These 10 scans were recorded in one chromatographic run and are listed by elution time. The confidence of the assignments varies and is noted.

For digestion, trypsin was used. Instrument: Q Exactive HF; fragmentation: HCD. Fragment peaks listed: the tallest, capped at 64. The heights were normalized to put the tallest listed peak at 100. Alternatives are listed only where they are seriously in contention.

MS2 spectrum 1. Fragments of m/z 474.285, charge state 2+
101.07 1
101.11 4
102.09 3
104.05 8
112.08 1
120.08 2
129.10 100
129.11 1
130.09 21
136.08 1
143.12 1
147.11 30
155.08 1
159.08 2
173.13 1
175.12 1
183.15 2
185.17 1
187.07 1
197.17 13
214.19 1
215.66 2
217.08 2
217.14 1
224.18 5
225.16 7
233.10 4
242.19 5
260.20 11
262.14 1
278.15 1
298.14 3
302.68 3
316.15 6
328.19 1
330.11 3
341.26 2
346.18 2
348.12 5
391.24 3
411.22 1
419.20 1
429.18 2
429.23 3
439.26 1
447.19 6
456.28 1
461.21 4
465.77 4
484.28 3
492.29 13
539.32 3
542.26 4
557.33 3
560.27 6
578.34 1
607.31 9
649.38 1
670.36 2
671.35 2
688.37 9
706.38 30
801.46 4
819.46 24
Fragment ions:
- y1-H2O, 129.10
- y1, 147.11
- y6, 706.38
- y1-NH3, 130.09
- y4, 492.29
- y2, 260.20
- y5, 607.31
- b6, 688.37
- M immonium, 104.05
- b2-NH3, 225.16
- internal VDT, 316.15
- internal VDTM, 447.19
- internal DTM, 348.12
- b2, 242.19
- b2-H2O, 224.18
- precursor-NH3 2+, 465.77
- K immonium, 101.11
- internal TM, 233.10
- internal DTMI, 461.21
- b7, 801.46
- b5, 557.33
- internal VDT-H2O, 298.14
- y3, 391.24
- b5-H2O, 539.32
- internal DTM-H2O, 330.11
- b6-NH3, 671.35
- internal TMI, 346.18
- b6-H2O, 670.36
- internal DT, 217.08
- b3, 341.26
- b4, 456.28
- b4-NH3, 439.26
- a2, 214.19
Plausible peptides: {"K(me)VVDTMIK": "45%", "none of these": "55%"}

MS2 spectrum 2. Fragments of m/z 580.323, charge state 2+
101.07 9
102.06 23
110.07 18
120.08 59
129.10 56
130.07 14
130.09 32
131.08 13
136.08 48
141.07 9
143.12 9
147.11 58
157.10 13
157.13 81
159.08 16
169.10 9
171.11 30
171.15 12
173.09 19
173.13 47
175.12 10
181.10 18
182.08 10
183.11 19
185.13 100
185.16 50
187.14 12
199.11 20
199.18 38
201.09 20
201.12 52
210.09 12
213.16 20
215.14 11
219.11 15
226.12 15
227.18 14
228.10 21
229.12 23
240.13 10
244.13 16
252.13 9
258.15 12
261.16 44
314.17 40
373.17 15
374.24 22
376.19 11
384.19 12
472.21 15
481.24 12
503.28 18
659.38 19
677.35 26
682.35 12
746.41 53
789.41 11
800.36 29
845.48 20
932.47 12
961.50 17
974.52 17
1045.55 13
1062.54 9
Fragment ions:
- b2, 185.13
- a2, 157.13
- y1, 147.11
- y1-H2O, 129.10
- y7, 746.41
- y2, 261.16
- b3, 314.17
- y1-NH3, 130.09
- E immonium, 102.06
- y3, 374.24
- y8, 845.48
- y6, 659.38
- y4, 503.28
- y9, 974.52
- y2-NH3, 244.13
- internal EVSG, 373.17
- y10, 1045.55
Plausible peptides: {"LAEVSGVEINK with an M+1 precursor": "99%"}
Elemental formula: C50H87N13O18; Calculated mass: 1157.6292 Da

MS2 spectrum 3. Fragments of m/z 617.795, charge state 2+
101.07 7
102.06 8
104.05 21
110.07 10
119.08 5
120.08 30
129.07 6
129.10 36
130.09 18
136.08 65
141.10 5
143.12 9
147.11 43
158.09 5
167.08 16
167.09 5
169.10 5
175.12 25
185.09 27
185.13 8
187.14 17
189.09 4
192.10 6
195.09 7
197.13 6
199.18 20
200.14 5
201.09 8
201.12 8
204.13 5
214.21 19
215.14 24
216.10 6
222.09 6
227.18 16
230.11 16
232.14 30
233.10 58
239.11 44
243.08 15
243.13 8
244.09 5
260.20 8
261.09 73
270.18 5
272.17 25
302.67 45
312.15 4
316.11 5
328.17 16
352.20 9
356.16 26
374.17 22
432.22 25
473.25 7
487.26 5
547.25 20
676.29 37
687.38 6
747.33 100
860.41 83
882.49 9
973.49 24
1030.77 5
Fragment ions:
- y7, 747.33
- y8, 860.41
- b2, 261.09
- a2, 233.10
- y6, 676.29
- y2, 232.14
- b3-H2O, 356.16
- y1, 175.12
- y9, 973.49
- b3, 374.17
- M immonium, 104.05
- internal IL-CO, 199.18
- internal IL, 227.18
- b2-H2O, 243.08
- a1, 102.06
- internal LA, 185.13
- y1-NH3, 158.09
- internal ADE, 316.11
- b4, 487.26
Plausible peptides: {"EMILAADEEGR with an M+1 precursor": "99%"}
Elemental formula: C50H84N14O20S; Calculated mass: 1232.5707 Da

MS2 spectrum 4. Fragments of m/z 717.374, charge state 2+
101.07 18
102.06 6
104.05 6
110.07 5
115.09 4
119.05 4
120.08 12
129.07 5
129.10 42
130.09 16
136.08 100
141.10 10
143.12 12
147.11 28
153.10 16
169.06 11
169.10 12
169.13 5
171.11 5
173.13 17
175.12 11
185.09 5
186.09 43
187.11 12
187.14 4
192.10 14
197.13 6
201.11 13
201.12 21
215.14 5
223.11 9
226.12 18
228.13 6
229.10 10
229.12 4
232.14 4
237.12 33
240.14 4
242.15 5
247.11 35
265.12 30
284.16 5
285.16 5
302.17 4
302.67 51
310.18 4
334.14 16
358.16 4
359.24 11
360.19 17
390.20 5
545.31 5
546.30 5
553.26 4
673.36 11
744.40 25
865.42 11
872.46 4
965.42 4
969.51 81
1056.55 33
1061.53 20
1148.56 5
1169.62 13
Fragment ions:
- b2, 186.09
- y10, 1061.53
- Q immonium, 101.07
- F immonium, 120.08
- b2-NH3, 169.06
- y1, 175.12
- y8, 865.42
- y11, 1148.56
- y5, 546.30
- b3, 285.16
- y2, 232.14
Plausible peptides: {"GQVSPVFGDVQSGR with an M+1 precursor": "75%", "none of these": "25%"}

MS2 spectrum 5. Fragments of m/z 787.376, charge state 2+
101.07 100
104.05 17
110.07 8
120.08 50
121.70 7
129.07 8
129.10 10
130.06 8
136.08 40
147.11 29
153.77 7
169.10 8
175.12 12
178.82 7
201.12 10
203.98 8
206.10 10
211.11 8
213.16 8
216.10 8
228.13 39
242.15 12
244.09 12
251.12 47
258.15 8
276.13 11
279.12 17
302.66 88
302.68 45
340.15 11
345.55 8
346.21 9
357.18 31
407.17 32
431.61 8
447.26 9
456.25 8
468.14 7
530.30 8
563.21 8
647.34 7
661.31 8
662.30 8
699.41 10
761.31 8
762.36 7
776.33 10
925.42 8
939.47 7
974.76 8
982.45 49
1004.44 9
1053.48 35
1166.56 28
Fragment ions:
- Q immonium, 101.07
- F immonium, 120.08
- y9, 982.45
- a2, 251.12
- Y immonium, 136.08
- y10, 1053.48
- b3, 407.17
- y1, 147.11
- y11, 1166.56
- M immonium, 104.05
- b2, 279.12
- internal LAG, 242.15
- y1-H2O, 129.10
- y4, 447.26
- y3, 346.21
- y8, 925.42
- y2-NH3, 258.15
- y7, 762.36
- y6, 647.34
Plausible peptides: {"MFQLAGYDEATAQK with an M+1 precursor": "99%"}
Elemental formula: C69H105N17O23S; Calculated mass: 1571.7290 Da

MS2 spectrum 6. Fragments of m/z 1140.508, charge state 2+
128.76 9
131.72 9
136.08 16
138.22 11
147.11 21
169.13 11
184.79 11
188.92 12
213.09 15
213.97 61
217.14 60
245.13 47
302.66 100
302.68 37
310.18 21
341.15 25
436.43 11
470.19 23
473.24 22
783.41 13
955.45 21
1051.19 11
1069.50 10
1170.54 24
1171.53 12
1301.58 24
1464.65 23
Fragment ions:
- a2, 217.14
- b2, 245.13
- internal PDQ, 341.15
- y12, 1301.58
- y11, 1170.54
- y13, 1464.65
- internal PDQE, 470.19
- y3, 473.24
- y1, 147.11
- y9, 955.45
- y2, 310.18
- Y immonium, 136.08
- internal PD, 213.09
- y7, 783.41
- y10, 1069.50
Plausible peptides: {"LMTPDQEYMTNGDGGPVYYK with an M+1 precursor": "98%"}
Elemental formula: C100H147N23O34S2; Calculated mass: 2277.9922 Da

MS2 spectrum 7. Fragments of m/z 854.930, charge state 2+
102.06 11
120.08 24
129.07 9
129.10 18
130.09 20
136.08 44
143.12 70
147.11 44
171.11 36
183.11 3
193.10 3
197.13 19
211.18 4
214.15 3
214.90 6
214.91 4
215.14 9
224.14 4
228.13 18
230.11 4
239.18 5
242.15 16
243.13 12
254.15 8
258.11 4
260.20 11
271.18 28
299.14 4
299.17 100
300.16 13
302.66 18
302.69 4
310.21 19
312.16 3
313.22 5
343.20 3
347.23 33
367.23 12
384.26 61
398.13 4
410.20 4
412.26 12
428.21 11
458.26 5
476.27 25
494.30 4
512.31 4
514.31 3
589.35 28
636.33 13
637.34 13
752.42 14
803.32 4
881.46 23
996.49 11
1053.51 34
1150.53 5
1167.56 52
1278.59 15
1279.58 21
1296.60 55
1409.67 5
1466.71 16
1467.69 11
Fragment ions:
- b4, 299.17
- internal GI-CO, 143.12
- a5, 384.26
- y11, 1296.60
- y10, 1167.56
- Y immonium, 136.08
- y1, 147.11
- internal GI, 171.11
- y9, 1053.51
- y3, 347.23
- a4, 271.18
- y5, 589.35
- y4, 476.27
- y7, 881.46
- y1-NH3, 130.09
- y1-H2O, 129.10
- internal GIG, 228.13
- y13, 1466.71
- b3, 242.15
- y11-H2O, 1278.59
- y6, 752.42
- b7-H2O, 637.34
- internal GIE, 300.16
- internal IE, 243.13
- b5, 412.26
- y2, 260.20
- E immonium, 102.06
- y8, 996.49
- b2, 129.07
- internal IE-CO, 215.14
- y12, 1409.67
- y4-H2O, 458.26
- y10-NH3, 1150.53
- b3-H2O, 224.14
- a3, 214.15
Plausible peptides: {"AGIGIENGDEYLESIK with an M+1 precursor": "99%"}
Elemental formula: C74H118N18O28; Calculated mass: 1706.8363 Da

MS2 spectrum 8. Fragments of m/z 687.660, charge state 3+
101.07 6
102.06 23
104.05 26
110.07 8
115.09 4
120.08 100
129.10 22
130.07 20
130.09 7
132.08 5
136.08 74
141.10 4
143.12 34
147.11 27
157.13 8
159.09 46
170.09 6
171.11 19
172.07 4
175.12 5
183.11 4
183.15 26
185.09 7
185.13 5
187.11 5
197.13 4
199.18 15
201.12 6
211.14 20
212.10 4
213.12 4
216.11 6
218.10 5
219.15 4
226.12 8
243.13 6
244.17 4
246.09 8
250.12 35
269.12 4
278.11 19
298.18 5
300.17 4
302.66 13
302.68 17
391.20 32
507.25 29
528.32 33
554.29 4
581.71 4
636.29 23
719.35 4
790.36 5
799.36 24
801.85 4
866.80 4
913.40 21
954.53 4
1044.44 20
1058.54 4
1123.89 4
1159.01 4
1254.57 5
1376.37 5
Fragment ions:
- Y immonium, 136.08
- W immonium, 159.09
- a2, 250.12
- b3, 391.20
- y5, 507.25
- M immonium, 104.05
- y7, 799.36
- y6, 636.29
- E immonium, 102.06
- y8, 913.40
- y9, 1044.44
- b2, 278.11
- y1, 175.12
- internal SPL, 298.18
- y11, 1254.57
- b6, 719.35
Plausible peptides: {"NYLWAASPLMNYESTGSR with an M+1 precursor": "99%"}
Elemental formula: C91H134N24O29S; Calculated mass: 2058.9469 Da

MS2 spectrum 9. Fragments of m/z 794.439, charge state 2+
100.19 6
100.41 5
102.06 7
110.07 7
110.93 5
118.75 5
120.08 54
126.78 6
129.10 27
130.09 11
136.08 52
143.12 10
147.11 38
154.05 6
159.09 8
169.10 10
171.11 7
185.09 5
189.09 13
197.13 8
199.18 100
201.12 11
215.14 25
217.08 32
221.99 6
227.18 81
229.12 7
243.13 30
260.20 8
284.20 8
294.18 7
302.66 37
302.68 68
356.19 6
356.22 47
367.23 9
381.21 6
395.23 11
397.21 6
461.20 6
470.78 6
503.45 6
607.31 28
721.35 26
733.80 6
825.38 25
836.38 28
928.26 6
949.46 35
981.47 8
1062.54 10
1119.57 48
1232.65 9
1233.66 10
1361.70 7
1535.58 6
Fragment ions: nothing assigned
Plausible peptides: unassigned

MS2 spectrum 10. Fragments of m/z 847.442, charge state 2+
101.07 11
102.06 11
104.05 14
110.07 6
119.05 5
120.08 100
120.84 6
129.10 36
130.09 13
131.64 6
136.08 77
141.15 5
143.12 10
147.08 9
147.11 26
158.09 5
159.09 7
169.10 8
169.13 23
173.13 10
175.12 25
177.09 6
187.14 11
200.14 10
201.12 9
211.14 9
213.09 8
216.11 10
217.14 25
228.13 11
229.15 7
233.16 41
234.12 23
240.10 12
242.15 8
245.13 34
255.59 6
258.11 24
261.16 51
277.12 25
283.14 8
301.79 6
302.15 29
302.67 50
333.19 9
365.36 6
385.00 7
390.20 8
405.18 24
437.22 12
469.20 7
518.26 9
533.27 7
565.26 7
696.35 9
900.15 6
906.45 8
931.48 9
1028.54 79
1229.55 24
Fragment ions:
- F immonium, 120.08
- y9, 1028.54
- b2, 261.16
- a2, 233.16
- y1-H2O, 129.10
- y1, 147.11
- internal FEQ, 405.18
- y1-NH3, 130.09
- E immonium, 102.06
- Q immonium, 101.07
- y2, 333.19
- y8, 931.48
- b4, 518.26
- b3, 390.20
- W immonium, 159.09
- y4, 533.27
Plausible peptides: {"LFEQFPPISTAEWK with an M+1 precursor": "99%"}
Elemental formula: C82H117N17O22; Calculated mass: 1691.8559 Da